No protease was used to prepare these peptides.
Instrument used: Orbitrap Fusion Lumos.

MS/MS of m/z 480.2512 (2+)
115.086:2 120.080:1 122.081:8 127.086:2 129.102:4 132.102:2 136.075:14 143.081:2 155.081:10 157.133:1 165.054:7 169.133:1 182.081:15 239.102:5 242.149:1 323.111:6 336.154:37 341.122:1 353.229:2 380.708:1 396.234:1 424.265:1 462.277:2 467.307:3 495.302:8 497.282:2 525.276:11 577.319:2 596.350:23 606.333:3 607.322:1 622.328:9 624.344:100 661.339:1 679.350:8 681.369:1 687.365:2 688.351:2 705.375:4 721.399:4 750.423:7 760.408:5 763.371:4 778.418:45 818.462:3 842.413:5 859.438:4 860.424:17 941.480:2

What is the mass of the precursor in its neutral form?
958.488 Da [(m/z − 1.00728) × 2].

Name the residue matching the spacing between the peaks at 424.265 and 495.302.
The two peaks differ by 71.037; this matches alanine (A), residue mass 71.037.

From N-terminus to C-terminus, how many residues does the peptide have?
9 residues in total.

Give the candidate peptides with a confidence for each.
- VPRAAEPGY - 99%

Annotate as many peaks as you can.
y1 (182.081), y2 (239.102), y3 (336.154), y7 (763.371), y8 (860.424), b3 (353.229), b4 (424.265), b5 (495.302), b6 (624.344), b7 (721.399), b8 (778.418), y8-18 (842.413), b6-18 (606.333), b6-17 (607.322), b8-18 (760.408), b8-18^2 (380.708), a2 (169.133), a5 (467.307), a6 (596.350), a8 (750.423), int(AA-28) (115.086), int(PG-28) (127.086), int(AA) (143.081), int(PG) (155.081), int(PRAA) (396.234), int(PRAAE) (525.276), int(PRAAEP) (622.328), imm(Y) (136.075)

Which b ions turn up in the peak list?
b3, b4, b5, b6, b7 and b8.